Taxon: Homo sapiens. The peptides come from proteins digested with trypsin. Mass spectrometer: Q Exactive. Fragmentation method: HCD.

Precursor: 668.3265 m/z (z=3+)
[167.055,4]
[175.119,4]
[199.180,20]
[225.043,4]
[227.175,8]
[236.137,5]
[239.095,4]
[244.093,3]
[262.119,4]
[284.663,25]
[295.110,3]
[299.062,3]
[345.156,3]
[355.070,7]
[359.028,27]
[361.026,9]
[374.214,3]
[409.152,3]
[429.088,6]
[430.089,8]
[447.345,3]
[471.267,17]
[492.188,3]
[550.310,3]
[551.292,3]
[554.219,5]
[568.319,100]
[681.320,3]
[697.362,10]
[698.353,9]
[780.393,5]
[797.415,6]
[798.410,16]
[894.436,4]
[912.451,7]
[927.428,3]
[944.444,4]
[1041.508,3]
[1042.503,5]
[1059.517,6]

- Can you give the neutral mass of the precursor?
  The value is 2001.958 Da, the product of (m/z − 1.00728) and 3.

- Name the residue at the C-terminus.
  Residue: arginine (R).

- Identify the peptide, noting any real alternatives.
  {"LLQDNNVM[Oxidation]FNTEPPAGAR": "99%"}

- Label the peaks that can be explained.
  175.119 is y1, 199.180 is a2, 227.175 is b2, 236.137 is y5²⁺, 244.093 is int. QD, 262.119 is int. FN, 284.663 is y6²⁺, 295.110 is int. M[Oxidation]F, 374.214 is y4, 409.152 is int. M[Oxidation]FN, 471.267 is y5, 551.292 is y6-NH3, 568.319 is y6, 681.320 is b6-NH3, 697.362 is y7, 698.353 is b6, 780.393 is b7-NH3, 797.415 is b7, 798.410 is y8, 894.436 is y9-H2O, 912.451 is y9, 927.428 is b8-NH3, 944.444 is b8, 1041.508 is y10-H2O, 1042.503 is y10-NH3, 1059.517 is y10

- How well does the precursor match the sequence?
  Since the calculated m/z is 668.3266, the error works out to -0.1 ppm.

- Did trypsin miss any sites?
  It has none.

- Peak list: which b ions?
  b2, b6, b7 and b8.

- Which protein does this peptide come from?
  E3 ubiquitin-protein ligase RNF31 (RNF31, Q96EP0), residues 945 to 962.